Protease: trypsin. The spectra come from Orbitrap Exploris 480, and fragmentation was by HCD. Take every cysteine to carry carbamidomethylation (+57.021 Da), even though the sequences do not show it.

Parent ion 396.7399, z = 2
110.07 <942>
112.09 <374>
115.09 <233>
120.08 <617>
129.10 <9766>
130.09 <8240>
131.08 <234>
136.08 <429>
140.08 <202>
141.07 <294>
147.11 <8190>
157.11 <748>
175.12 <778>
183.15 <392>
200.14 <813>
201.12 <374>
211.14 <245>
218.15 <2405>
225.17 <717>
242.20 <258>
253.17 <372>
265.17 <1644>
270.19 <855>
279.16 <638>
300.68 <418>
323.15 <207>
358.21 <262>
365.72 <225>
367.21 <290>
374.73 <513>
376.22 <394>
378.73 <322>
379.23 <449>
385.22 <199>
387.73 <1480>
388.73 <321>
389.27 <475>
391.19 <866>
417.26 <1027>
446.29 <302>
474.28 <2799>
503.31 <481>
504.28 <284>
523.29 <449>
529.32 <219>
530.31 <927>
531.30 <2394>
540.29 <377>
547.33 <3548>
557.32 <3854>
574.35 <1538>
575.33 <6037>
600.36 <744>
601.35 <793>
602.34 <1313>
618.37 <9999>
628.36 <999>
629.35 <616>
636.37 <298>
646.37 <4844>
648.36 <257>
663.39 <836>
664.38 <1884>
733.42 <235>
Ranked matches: {"RLFGTAK": "99%"}
Modified residues: none | Calculated monoisotopic mass: 791.4654 Da | Error: -0.2 ppm | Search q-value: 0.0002 | Measured neutral mass: 791.465 Da | Cleavage: one end was not made by the enzyme | Residues whose order the peaks leave open: none
Peaks accounted for:
mz,ion
112.09,immonium R-NH3
120.08,immonium F
129.10,y1-H2O
130.09,y1-NH3
147.11,y1
200.14,y2-H2O
201.12,y2-NH3
218.15,y2
242.20,a2
253.17,b2-NH3
270.19,b2
279.16,b5-H2O(2+)
358.21,y4-H2O
376.22,y4
387.73,parent-H2O(2+)
389.27,a3
417.26,b3
446.29,a4
474.28,b4
523.29,y5
547.33,a5
557.32,b5-H2O
575.33,b5
618.37,a6
628.36,b6-H2O
629.35,b6-NH3
636.37,y6
646.37,b6